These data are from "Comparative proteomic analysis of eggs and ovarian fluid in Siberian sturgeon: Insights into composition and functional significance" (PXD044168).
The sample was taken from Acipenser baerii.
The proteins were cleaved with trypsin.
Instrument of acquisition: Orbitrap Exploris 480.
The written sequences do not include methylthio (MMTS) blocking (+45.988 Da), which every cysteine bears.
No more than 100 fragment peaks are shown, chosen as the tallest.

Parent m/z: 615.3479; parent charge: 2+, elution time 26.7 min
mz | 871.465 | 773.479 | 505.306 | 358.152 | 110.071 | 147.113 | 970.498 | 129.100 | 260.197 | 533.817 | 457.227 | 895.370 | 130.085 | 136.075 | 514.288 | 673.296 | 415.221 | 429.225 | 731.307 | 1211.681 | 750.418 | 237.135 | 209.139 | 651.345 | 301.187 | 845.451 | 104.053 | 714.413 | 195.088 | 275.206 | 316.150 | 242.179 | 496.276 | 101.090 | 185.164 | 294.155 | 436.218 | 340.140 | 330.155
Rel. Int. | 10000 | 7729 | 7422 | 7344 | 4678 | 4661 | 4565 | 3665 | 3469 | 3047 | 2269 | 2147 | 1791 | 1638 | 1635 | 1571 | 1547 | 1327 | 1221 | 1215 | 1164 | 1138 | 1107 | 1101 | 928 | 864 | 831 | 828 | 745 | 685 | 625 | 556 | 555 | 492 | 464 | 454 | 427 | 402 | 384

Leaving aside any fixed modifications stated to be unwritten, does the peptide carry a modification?
Nope.

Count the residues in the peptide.
Peptide length = 11 residues.

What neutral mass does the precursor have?
1228.681 Da, the result of (m/z minus 1.00728) times 2.

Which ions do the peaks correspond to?
y1 +K: 147.113
y2 +I: 260.197
y7: 773.479
y9^2 +HV: 505.306
y10^2 +G: 533.817
b3 +YGH: 358.152
b6 +VSE: 673.296
b8^2 +VV: 436.218
b9 +V: 970.498
y1-17: 130.085
b3-18: 340.140
a3: 330.155
int(GH): 195.088
int(HV-28): 209.139
int(HV): 237.135
int(GHV): 294.155
int(VSE): 316.150
int(VSEV): 415.221
Imm-H: 110.071
Imm-Y: 136.075

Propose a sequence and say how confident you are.
* YGHVSEVVVIK | 99%

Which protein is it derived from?
Cold-inducible RNA-binding protein (EOD39_14142, A0A662YNB1, Acipenser ruthenus), residues 28 to 38 (other genes whose proteins hold it: 1).

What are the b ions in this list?
b3, b6, b8 and b9.

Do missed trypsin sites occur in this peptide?
The peptide contains none.